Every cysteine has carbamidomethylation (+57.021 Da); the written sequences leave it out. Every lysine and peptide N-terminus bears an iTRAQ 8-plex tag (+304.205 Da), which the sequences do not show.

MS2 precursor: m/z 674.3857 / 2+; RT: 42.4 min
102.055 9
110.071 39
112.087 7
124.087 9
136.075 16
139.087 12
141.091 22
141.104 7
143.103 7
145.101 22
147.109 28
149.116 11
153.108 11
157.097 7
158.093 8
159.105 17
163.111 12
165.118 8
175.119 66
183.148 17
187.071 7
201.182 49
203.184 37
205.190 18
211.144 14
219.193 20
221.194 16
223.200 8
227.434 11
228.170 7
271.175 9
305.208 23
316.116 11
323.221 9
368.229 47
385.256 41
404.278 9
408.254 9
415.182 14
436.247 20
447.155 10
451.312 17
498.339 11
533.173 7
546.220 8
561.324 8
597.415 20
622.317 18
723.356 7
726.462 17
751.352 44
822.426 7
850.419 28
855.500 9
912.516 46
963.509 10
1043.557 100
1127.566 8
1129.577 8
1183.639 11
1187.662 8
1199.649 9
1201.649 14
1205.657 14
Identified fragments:
y(1) +R 175.119
y(3) +PL 385.256
y(4) +I 498.339
y(5) +V 597.415
y(6) +E 726.462
y(7) +E 855.500
y(8) +G 912.516
b(1) +M 436.247
b(3) +GE 622.317
b(4) +E 751.352
b(5) +V 850.419
b(6) +I 963.509
y(1)-NH3 158.093
y(2)-NH3 271.175
y(3)-NH3 368.229
a(1) 408.254
int GEE 316.116
int GEEV 415.182
Imm-E 102.055
Imm-R-NH3 112.087
Match: MGEEVIPLR (prob. 99%)
Modifications: only the fixed ones
Theoretical neutral mass: 1346.7535 Da
Intensity explained: 39%
Bond coverage: 7 of 8
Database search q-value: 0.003
Observed mass: 1346.757 Da
Order not shown by the fragments: P7-L8

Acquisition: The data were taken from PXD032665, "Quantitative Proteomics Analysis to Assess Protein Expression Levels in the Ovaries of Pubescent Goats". The analysed material came from Capra hircus. The sample: strain: Anhui white goat; material: ovary; itraq mix: prepubertal and pubertal ovaries. The proteins underwent trypsin digestion. Tandem mass spectra were obtained on Q Exactive HF.